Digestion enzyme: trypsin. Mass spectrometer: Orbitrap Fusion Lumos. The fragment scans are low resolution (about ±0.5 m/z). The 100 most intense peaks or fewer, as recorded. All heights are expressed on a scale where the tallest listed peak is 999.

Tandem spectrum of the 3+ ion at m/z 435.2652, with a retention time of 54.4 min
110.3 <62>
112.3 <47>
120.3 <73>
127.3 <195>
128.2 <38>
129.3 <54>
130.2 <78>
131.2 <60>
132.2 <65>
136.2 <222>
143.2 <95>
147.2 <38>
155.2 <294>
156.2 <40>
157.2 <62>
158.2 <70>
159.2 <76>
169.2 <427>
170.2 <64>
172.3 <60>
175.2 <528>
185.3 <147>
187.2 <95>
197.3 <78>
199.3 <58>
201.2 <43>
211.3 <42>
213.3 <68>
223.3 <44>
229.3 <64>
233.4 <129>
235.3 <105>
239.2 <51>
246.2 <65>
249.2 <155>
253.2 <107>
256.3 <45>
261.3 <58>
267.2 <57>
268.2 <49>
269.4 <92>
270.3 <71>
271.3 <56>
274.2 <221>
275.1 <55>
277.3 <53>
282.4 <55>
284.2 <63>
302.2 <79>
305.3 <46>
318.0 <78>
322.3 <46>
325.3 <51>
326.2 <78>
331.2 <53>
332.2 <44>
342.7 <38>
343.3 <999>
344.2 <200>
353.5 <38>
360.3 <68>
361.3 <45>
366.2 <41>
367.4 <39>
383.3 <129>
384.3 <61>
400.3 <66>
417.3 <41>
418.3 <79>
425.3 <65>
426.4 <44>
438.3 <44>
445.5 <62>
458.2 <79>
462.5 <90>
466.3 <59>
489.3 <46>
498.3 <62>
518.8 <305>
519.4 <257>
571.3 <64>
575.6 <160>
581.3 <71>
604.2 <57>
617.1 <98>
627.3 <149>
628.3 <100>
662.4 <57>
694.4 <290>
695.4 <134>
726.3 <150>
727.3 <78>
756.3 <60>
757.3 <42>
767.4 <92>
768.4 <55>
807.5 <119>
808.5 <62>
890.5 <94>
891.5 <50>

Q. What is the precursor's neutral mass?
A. 1302.774 Da = 3 × (m/z − 1.00728).

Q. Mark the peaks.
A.
343.3,y3
175.2,y1
518.8,y9++
155.2,b2
127.3,a2
575.6,y10++
269.4,b5++
767.4,y7
462.5,y8++
458.2,y4
246.2,y2
571.3,y5
768.4,y7 M+1

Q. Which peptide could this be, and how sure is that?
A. [Delta:H(2)C(2)]-AGIIRPVLDPAR - fairly confident, 85%

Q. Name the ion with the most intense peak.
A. m/z 343.3 corresponds to y3, i.e. the last 3 residues (PAR), charge 1+.

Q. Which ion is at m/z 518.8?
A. The ion y9++ gives the peak at m/z 518.8; it corresponds to the last 9 residues (IRPVLDPAR), charge 2+.

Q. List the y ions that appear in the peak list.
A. y1, y2, y3, y4, y5, y7, y8, y9 and y10.